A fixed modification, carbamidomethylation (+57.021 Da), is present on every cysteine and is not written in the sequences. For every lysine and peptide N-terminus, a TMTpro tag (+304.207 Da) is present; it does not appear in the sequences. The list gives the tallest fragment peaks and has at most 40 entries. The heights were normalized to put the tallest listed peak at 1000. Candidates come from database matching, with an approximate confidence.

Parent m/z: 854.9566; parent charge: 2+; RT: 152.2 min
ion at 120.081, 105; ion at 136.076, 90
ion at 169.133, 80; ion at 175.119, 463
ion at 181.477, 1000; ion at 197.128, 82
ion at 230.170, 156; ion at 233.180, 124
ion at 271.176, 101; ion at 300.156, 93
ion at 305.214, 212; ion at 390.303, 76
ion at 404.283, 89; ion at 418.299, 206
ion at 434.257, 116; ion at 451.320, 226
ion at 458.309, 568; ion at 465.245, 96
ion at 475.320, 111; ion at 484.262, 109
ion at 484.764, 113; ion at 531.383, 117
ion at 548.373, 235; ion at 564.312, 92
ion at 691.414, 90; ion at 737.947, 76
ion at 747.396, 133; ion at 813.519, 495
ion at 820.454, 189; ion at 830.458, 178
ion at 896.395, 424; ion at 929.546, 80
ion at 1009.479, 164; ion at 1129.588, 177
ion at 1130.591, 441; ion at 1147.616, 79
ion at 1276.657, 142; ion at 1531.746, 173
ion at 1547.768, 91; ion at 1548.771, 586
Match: EEW(diox)DIIEGLIR
Confidence: 85%
Alternatives: anything else 15%
Mods: dioxidation on W3
Calculated mass: 1707.9004 Da
Intensity explained: 34%
Backbone bonds with an ion: 5 of 10
Source protein: 2,4-dienoyl-CoA reductase [(3E)-enoyl-CoA-producing], mitochondrial (Decr1, Q9CQ62)
Species: Mus musculus
Observed mass: 1707.899 Da
Order taken from the database: E2-D4, I6-E7, G8-I10
Annotation: 175.119: y(1), 458.309: y(4), 813.519: y(7), 434.257: b(1), 896.395: b(4), 1009.479: b(5), 271.176: y(2)-NH3, 1129.588: y(9)-NH3, 300.156: internal IEG, 305.214: cleaved tag

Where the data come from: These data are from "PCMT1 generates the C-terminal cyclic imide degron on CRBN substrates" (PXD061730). Organisms in this study: Homo sapiens and Mus musculus. The sample: run type: fraction series; material: hippocampus; tmt channels: wild type and Crbn knockout mice (4 each); fraction: 7. Proteolysis: trypsin. Data were collected with HCD fragmentation on Orbitrap Eclipse.